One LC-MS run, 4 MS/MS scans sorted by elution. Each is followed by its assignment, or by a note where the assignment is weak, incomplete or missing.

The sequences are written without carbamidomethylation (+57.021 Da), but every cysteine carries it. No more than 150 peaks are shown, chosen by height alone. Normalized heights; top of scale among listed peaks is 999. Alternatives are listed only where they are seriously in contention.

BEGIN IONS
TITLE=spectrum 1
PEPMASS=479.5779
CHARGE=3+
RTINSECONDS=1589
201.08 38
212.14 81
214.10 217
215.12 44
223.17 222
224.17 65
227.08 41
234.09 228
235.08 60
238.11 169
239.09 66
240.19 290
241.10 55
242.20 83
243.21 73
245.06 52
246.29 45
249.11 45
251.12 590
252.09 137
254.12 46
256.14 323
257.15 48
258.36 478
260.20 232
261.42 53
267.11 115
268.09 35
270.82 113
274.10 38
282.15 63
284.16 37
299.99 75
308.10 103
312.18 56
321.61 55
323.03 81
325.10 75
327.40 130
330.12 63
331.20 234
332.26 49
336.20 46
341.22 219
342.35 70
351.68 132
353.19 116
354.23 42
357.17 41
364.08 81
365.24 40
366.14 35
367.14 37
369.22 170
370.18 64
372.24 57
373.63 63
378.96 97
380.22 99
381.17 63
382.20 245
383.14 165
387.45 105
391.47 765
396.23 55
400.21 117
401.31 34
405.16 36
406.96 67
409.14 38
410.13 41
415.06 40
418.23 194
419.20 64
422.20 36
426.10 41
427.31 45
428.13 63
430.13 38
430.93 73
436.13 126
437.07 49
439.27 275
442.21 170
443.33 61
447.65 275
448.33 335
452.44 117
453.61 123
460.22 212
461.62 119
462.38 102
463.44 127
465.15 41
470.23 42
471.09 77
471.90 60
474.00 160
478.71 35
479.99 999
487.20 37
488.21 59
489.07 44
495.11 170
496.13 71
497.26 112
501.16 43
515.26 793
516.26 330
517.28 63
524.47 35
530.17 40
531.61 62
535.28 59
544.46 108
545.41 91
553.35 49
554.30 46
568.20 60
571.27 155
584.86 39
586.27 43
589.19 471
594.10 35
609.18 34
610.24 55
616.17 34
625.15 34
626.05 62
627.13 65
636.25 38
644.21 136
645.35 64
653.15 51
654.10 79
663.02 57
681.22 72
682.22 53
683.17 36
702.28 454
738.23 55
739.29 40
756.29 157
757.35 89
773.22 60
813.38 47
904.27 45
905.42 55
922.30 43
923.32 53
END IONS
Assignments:
y5	515.26
b2	251.12
y5++	258.36
b11++	589.19
y5 iso1	516.26
y3	331.20
y2	260.20
a2	223.17
b5++ or y7-H2O++	341.22
y4	418.23
b4	495.11
b8++	461.62
y4-H2O	400.21
y5-H2O	497.26
b3	380.22
y8++	378.96
y2-H2O	242.20
b5	681.22
b4 iso1	496.13
y4 iso1	419.20
b6	738.23
b8	922.30
y4-H2O iso1	401.31
Suggested sequence: LHEDWGTT[Dehydrated]PSAIK (confidence 0.55) / LHEDWGT[Dehydrated]TPSAIK (confidence 0.35)
Positional isomers that this scan does not fully resolve.
Protein match: Urease subunit alpha (ureC, P77837)

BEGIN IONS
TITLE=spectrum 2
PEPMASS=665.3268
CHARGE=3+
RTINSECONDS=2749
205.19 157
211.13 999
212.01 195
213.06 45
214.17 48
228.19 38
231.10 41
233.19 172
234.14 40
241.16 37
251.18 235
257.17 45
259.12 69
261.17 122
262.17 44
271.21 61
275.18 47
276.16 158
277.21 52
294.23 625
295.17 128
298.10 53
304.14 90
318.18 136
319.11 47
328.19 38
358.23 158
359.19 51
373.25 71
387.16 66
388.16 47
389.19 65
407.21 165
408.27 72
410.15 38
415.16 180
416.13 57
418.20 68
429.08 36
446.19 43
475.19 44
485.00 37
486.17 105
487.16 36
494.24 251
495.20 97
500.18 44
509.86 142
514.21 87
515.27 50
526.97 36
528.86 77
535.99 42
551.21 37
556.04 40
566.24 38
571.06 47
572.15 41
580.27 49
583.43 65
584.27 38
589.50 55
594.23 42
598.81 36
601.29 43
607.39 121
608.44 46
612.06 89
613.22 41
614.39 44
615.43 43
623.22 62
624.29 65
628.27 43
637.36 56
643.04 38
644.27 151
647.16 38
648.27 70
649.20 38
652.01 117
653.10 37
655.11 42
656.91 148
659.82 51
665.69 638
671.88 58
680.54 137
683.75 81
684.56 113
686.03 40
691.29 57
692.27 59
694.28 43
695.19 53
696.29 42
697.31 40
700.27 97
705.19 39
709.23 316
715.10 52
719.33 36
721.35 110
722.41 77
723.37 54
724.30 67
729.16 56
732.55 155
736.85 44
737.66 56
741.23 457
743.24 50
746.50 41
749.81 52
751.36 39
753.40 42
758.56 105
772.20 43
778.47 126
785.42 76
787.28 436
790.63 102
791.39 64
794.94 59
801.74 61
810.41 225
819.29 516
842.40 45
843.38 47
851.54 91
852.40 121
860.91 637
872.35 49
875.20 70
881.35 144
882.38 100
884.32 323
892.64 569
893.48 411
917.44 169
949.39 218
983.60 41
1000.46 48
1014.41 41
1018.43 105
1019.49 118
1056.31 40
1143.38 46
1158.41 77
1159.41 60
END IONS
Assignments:
b2	211.13
y2	294.23
y16++	892.64
y15++	819.29
y13++	741.23
y4	494.24
y17++	949.39
b4	415.16
y3	407.21
b3	358.23
y2-H2O	276.16
y7	881.35
y8++	509.86
y5	607.39
y6	721.35
y8	1018.43
y14++	790.63
y7 iso1	882.38
y4 iso1	495.20
y5++	304.14
y10++	612.06
b5	514.21
y12++	683.75
b4 iso1	416.13
b3 iso1	359.19
y5 iso1	608.44
b6	628.27
Suggested sequence: PLFGVNGSGM[Oxidation]HCNLSLFK (confidence 0.99)
PTMs: oxidation on M10
Elemental formula: C88H136N24O25S2
Precursor mass error: +1.8 ppm
Protein match: Glutamine synthetase (glnA, P12425)

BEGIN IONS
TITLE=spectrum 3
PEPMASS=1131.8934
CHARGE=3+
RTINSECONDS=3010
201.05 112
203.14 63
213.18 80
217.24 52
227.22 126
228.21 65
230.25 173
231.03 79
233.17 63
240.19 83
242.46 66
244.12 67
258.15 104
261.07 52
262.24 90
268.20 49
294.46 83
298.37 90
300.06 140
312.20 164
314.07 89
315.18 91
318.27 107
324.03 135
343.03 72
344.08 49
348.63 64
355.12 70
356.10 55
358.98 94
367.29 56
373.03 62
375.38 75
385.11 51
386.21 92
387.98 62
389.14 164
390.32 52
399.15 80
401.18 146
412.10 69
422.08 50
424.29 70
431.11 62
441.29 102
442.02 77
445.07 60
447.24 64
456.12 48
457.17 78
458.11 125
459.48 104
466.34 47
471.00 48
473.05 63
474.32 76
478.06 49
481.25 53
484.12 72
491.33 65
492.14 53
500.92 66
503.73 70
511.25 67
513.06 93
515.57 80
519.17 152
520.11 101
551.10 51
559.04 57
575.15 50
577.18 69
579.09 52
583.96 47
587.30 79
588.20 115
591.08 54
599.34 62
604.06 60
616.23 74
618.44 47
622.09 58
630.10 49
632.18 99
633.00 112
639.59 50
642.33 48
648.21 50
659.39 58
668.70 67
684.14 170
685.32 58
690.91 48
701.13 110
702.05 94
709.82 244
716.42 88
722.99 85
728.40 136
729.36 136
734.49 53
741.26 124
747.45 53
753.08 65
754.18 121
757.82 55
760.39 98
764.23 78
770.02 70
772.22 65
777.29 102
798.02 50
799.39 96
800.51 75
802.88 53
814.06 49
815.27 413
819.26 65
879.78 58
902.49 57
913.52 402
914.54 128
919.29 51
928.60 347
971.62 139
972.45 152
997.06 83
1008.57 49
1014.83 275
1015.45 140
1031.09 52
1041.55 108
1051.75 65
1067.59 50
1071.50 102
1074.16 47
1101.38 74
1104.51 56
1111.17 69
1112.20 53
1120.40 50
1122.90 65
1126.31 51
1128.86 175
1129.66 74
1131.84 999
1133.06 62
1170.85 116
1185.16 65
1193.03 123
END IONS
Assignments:
y15++	815.27
y9	913.52
y19++	1014.83
y21++	1128.86
y5	519.17
b4-H2O	401.18
b3-H2O	300.06
y18++	971.62
y9 iso1	914.54
y10	1041.55
b7	777.29
y3	375.38
y16++	879.78
b6	648.21
Suggested sequence: DDSTTQEMTQNISSPEPITFEKPALIGSSIR with an M+1 precursor (confidence 0.95)
PTMs: none
Elemental formula: C144H234N38O54S
Protein match: Uncharacterized protein YgaN (ygaN, P97028)

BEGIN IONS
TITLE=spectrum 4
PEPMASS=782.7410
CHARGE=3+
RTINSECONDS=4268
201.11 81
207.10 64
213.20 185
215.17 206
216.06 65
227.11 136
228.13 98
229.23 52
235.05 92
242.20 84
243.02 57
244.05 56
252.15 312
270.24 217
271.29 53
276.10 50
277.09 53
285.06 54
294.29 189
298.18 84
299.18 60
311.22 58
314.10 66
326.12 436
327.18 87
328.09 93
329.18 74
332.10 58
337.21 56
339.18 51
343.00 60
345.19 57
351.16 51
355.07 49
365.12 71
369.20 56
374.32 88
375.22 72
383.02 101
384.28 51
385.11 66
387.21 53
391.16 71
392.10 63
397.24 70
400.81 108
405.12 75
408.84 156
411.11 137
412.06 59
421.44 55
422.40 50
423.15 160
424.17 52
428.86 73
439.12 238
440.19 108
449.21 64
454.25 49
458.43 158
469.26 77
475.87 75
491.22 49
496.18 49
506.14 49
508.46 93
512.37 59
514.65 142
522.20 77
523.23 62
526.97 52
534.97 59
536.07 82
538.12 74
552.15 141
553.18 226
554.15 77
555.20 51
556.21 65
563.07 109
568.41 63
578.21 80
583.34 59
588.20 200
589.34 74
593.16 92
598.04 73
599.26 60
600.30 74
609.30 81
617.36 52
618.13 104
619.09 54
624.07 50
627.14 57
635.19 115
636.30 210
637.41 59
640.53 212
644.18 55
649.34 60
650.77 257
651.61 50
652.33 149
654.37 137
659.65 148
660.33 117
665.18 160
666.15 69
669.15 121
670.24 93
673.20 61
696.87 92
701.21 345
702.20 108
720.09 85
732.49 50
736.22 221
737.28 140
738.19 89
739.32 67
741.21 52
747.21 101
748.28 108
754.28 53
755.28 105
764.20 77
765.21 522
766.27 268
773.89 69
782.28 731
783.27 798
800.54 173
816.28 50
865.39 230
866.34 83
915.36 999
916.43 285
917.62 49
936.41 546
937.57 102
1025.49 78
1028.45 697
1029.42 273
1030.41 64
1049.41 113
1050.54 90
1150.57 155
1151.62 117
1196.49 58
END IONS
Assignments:
b8	915.36
b9	1028.45
y8	936.41
b6	701.21
b8 iso1	916.43
b9 iso1	1029.42
y7	865.39
y6	736.22
b5	588.20
y3	423.15
y5	665.18
b8++	458.43
y10	1150.57
y4	552.15
y12++	660.33
y10 iso1	1151.62
y9	1049.41
b6 iso1	702.20
b7++	400.81
y8 iso1	937.57
y9 iso1	1050.54
y7 iso1	866.34
y3-H2O	405.12
b5 iso1	589.34
y5 iso1	666.15
y14++	773.89
b11	1196.49
y3 iso1	424.17
Suggested sequence: RMENGIVDLPATLAEALEEFK (confidence 0.99)
PTMs: none
Elemental formula: C103H168N26O34S
Precursor mass error: +3.2 ppm
Protein match: Glutamine synthetase (glnA, P12425)
Termini: one end was not made by the enzyme

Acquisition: The sample was prepared from Bacillus subtilis subsp. subtilis NCIB 3610 = ATCC 6051 = DSM 10. Sample conditions: strain: NCIB 3610; material: pellicle biofilm cells; time: 28 h. The proteins had been digested by trypsin. Fragmentation: HCD. Fragment masses are of low resolution, good to about 0.5 m/z.